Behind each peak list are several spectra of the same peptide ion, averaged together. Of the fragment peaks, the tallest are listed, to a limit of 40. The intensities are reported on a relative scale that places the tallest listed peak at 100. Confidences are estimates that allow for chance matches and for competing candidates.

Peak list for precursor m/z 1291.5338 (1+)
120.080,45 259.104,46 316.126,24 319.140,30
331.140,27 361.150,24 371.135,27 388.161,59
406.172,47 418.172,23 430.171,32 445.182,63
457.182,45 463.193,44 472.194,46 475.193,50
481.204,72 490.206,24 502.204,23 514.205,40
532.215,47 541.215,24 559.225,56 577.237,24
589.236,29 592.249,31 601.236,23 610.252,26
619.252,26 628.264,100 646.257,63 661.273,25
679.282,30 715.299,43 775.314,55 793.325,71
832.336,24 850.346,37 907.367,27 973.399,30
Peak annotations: 628.264: y7 | 481.204: y6 | 793.325: b10-H2O | 646.257: b9-H2O | 559.225: b8-H2O | 259.104: GGGS internal | 120.080: F immonium | 715.299: y8 | 850.346: b11-H2O | 319.140: b4 | 973.399: y12 | 907.367: b12-H2O | 490.206: b7 | 577.237: b8
Matches:
1. GGGFGGGSSFGGGSGF 90%
PTMs: none; Theoretical neutral mass: 1290.5265 Da; Explained intensity: 42%; Bonds covered: 5 of 15; Residues whose order the peaks leave open: G1-F4, G11-F16

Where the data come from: Biological source: Homo sapiens. Spectra were acquired by HCD fragmentation.